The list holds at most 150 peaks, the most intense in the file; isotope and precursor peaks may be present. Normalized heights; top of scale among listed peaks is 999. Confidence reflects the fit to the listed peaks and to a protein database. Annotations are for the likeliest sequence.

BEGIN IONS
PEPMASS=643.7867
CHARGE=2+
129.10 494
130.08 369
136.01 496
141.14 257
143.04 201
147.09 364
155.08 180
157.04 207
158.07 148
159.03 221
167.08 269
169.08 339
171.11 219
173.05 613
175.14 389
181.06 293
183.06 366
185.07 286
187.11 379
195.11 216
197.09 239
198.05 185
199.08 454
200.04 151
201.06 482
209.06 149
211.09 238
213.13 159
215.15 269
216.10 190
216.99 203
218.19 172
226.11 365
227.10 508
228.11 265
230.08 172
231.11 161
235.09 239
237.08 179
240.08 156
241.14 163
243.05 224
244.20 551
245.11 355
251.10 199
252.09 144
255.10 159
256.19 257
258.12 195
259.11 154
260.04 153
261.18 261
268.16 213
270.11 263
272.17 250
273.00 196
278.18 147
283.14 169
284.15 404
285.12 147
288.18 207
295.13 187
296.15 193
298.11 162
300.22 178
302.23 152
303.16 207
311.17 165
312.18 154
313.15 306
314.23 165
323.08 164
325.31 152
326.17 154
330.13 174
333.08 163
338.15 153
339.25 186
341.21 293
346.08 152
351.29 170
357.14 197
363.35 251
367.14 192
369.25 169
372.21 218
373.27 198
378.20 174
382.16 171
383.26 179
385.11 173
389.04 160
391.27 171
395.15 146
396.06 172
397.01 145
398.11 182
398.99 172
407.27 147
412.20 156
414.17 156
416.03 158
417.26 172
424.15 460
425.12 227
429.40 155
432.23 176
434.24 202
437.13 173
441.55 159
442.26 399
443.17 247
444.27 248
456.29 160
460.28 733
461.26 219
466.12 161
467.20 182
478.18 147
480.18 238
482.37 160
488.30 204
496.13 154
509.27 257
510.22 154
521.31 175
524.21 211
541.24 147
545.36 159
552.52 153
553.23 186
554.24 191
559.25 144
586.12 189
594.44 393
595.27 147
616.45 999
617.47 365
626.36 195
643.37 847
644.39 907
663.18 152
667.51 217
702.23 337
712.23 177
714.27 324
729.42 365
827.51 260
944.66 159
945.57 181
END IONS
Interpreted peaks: 147.09: y1; 244.20: y2; 714.27: y6; 827.51: y7; 129.10: y1-H2O; 226.11: y2-H2O; 313.15: y3-H3PO4; 541.24: y4-NH3; 616.45: y6-H3PO4; 227.10: b2-H2O; 284.15: b3-H2O; 442.26: b5-H2O; 432.23: a5; 460.28: b5 or y4-H3PO4; 729.42: b8 or y7-H3PO4; 617.47: y6-H3PO4 13C
Best match: EDGGTLGVFS[Phospho]PK (secure)
Mods: phosphorylation on S10
Formula: C53H84N13O22P
Measured neutral mass: 1285.559 Da

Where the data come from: The sample derives from Mus musculus. The instrument used was Orbitrap Fusion Lumos. Fragment m/z values are accurate only to about 0.5.